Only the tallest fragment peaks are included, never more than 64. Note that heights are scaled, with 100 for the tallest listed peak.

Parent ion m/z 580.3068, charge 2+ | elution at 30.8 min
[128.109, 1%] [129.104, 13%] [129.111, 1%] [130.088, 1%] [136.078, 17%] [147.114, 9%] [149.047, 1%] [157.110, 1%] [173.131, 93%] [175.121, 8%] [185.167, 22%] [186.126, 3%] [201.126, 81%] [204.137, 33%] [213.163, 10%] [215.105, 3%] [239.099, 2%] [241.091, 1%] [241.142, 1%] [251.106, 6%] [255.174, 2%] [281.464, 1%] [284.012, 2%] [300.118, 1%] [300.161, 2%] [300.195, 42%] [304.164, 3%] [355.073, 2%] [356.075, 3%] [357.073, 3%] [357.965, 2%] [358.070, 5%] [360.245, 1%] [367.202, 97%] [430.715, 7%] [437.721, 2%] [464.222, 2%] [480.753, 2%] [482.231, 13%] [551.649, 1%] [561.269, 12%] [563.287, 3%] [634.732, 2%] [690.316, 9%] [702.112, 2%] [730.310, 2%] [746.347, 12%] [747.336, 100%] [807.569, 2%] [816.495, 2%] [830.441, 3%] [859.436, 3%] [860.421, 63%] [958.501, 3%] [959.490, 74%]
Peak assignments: {"175.12": "y_1 +R", "304.16": "y_2 +Q(deam)", "561.27": "y_4 +QE", "690.32": "y_5 +E", "747.34": "y_6 +G", "860.42": "y_7 +I", "430.72": "y_7 2+", "959.49": "y_8 +V", "201.13": "b_2 +TV", "300.20": "b_3 +V", "157.11": "y_1-H2O", "730.31": "y_6-NH3", "173.13": "a_2", "185.17": "internal VI-CO", "213.16": "internal VI", "300.16": "internal IGE"}
Peptide call: TVVIGEQEQ(deam)R
Chance of being right: 0.95
Other possibilities: -
PTMs: deamidation on Q9 | Theoretical neutral mass: 1158.5881 Da | Error: +9.5 ppm | Cleavages seen: 7 of 9 | Protein: Protein prune homolog 2 (PRUNE2, Q8WUY3) | Residues: 2884-2893 | Protein's organism: Homo sapiens | Precursor neutral mass: 1158.599 Da | Order not shown by the fragments: T1-V2, Q7-E8

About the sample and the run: Species of origin: Homo sapiens. The peptides result from digestion with trypsin. Fragmentation type: HCD.